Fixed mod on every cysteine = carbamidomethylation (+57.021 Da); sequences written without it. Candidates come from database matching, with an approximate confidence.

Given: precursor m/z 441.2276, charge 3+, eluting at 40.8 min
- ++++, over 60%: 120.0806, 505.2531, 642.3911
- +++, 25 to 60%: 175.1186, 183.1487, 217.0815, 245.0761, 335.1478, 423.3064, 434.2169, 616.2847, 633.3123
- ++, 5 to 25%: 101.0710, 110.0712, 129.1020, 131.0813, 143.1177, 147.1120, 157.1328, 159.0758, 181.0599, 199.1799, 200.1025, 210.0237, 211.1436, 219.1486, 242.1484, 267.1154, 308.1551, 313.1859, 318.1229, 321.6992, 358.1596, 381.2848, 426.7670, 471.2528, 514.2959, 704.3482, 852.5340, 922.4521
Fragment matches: y1 +R = 175.1186, y2 +C = 335.1478, y3 +V = 434.2169, y4 +A = 505.2531, y5 +Q = 633.3123, y6 +A = 704.3482, y8 +AF = 922.4521, b2 +SA = 159.0758, b5 +LQA = 471.2528, y2-NH3 = 318.1229, y5-NH3 = 616.2847, a2 = 131.0813, int. QA = 200.1025, int. LQ = 242.1484, int. ALQ = 313.1859, Imm-Q = 101.0710, Imm-F = 120.0806
Best hit: SALQAFAQAVCR
Match probability: 0.99
Modified residues: only the fixed ones
Precursor mass error: +0.1 ppm
Explained intensity: 51%
Bonds covered: 9 of 11
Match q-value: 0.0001
Protein's organism: Toxoplasma gondii

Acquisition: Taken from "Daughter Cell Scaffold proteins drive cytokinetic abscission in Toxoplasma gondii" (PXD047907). Source species: Toxoplasma gondii GT1. Sample conditions: material: tachyzoites. Cleavage enzyme: trypsin. The peptides were measured on Q Exactive.